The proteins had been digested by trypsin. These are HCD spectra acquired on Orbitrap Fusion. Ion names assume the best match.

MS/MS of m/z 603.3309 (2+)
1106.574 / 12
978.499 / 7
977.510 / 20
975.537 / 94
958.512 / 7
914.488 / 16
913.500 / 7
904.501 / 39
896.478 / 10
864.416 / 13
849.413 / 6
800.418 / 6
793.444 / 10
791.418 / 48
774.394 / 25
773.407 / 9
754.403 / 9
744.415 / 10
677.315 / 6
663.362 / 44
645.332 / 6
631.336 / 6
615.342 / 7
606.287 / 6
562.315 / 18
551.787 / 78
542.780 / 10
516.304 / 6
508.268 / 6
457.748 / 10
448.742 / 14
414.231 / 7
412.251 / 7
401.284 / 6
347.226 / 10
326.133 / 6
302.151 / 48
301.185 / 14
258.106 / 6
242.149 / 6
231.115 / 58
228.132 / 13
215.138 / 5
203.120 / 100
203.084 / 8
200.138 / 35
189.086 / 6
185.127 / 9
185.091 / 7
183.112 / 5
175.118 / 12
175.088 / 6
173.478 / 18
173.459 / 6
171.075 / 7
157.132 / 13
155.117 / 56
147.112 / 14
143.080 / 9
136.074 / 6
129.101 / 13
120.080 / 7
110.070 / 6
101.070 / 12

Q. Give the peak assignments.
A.
147.112 y1+ +K
347.226 y3+ +SL
562.315 y5+ +SQ
663.362 y6+ +T
791.418 y7+ +Q
904.501 y8+ +L
975.537 y9+ +A
1106.574 y10+ +M
231.115 b2+ +VM
302.151 b3+ +A
129.101 y1-H2O+
773.407 y7-H2O+
774.394 y7-NH3+
958.512 y9-NH3+
203.120 a2+
157.132 internal AL-CO
171.075 internal TS-H2O
175.088 internal MA-CO
185.127 internal AL
189.086 internal TS
203.084 internal MA
242.149 internal LQ
414.231 internal ALQT
101.070 Imm-Q

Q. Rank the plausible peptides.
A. VMALQTSQSLK
Estimated probability: 99%
Other contenders: n/a

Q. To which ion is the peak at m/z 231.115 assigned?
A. mz=231.115; ion=b2+; description=the first 2 residues (VM), charge 1+

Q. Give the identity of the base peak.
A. Ion: a2+. m/z: 203.120. Corresponds to the first 2 residues (VM), charge 1+, minus CO.

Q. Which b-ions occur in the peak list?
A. b2 and b3.